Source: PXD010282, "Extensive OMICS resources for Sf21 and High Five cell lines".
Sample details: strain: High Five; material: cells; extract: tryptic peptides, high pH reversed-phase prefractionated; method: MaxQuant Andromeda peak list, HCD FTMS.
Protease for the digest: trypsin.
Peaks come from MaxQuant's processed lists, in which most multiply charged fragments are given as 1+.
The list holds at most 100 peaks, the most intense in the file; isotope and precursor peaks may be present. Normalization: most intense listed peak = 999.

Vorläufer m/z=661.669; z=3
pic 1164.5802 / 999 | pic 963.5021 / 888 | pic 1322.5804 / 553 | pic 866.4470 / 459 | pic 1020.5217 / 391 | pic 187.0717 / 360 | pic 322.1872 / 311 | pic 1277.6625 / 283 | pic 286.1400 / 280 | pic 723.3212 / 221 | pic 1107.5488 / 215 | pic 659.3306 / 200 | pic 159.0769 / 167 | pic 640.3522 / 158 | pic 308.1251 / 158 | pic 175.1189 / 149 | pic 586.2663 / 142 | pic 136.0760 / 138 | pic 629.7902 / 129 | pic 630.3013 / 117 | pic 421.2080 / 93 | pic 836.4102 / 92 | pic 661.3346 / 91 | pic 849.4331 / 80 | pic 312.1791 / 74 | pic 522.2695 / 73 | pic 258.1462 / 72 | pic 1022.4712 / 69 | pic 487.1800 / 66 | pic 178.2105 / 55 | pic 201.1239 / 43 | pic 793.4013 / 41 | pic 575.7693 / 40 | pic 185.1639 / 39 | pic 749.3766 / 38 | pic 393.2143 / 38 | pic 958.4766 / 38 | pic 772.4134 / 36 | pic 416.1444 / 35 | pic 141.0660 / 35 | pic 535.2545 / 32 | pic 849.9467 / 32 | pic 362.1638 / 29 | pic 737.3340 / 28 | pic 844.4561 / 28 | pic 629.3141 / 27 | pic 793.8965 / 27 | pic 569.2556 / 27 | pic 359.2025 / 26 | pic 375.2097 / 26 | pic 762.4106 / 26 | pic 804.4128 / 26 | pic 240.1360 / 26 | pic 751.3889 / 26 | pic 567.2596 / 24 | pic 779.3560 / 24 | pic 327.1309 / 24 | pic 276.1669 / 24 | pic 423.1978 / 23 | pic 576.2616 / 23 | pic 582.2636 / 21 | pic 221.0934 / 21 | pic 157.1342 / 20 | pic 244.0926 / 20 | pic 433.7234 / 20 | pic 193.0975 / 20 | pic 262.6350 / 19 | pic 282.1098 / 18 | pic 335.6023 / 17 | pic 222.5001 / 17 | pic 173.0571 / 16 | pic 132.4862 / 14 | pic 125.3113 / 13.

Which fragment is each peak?
| m/z | ion |
|---|---|
| 1164.5802 | y12 |
| 963.5021 | y9 |
| 866.4470 | y8 |
| 1020.5217 | y10 |
| 187.0717 | b2 |
| 1277.6625 | y13 |
| 286.1400 | b3 |
| 1107.5488 | y11 |
| 159.0769 | a2 |
| 640.3522 | y6 |
| 308.1251 | int SGY |
| 175.1189 | y1 |
| 136.0760 | Imm-Y |
| 421.2080 | int LSGY |
| 849.4331 | y17++ |
| 312.1791 | y2 |
| 258.1462 | a3 |
| 201.1239 | int LS |
| 749.3766 | y15++ |
| 751.3889 | y7-H2O |
| 221.0934 | int GY |
| 433.7234 | y8++ |
| 193.0975 | int GY-CO |

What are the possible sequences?
- GEVLSGYIGSGPPEGTGIHR [confident, 99%]